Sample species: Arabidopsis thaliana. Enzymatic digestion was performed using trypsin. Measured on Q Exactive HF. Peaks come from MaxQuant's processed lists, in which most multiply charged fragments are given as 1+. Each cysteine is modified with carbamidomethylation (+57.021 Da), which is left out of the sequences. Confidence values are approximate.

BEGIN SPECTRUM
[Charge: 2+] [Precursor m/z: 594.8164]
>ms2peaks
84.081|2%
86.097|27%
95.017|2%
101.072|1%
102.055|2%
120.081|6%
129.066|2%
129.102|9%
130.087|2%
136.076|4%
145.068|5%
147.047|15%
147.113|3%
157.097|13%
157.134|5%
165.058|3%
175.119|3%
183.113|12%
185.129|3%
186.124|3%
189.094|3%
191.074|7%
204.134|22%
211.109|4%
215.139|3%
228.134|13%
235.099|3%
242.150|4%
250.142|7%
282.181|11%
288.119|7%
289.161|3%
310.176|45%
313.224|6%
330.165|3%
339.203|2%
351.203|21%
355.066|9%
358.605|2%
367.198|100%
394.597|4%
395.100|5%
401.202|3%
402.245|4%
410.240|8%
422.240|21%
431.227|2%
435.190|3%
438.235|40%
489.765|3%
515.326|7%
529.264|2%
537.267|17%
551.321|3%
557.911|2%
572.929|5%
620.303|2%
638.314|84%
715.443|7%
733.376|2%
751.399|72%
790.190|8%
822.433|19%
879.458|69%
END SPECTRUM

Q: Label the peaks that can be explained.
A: 147.113 = y1 +K; 204.134 = y2 +G; 351.203 = y3 +F; 422.240 = y4 +A; 537.267 = y5 +D; 638.314 = y6 +T; 751.399 = y7 +I; 822.433 = y8 +A; 879.458 = y9 +G; 489.765 = y10++ +V; 211.109 = b2 +[Gln->pyro-Glu]-QV; 310.176 = b3 +V; 367.198 = b4 +G; 438.235 = b5 +A; 551.321 = b6 +I; 129.102 = y1-H2O; 130.087 = y1-NH3; 186.124 = y2-H2O; 620.303 = y6-H2O; 431.227 = y9-H2O++; 183.113 = a2; 282.181 = a3; 339.203 = a4; 410.240 = a5; 129.066 = int. GA; 157.097 = int. VG; 157.134 = int. AI-CO; 185.129 = int. AI; 215.139 = int. IT; 228.134 = int. VGA; 242.150 = int. GAI; 288.119 = int. TDA; 330.165 = int. ITD; 401.202 = int. AITD; 435.190 = int. TDAF; 84.081 = immonium K-NH3; 86.097 = immonium L/I; 101.072 = immonium Q; 120.081 = immonium F

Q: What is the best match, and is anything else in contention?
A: [Gln->pyro-Glu]-QVVGAITDAFGK - confident

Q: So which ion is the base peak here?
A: The peak at m/z 367.198 is assigned to b4, which represents the first 4 residues (QVVG), charge 1+.

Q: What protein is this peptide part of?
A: Translocase of chloroplast 34, chloroplastic (TOC34, Q38906), residues 139 to 150; it is shared, with other genes numbering 3.

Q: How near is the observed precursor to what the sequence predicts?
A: Theoretical m/z = 594.8166, thus error = -0.3 ppm.

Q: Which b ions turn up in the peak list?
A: b2, b3, b4, b5 and b6.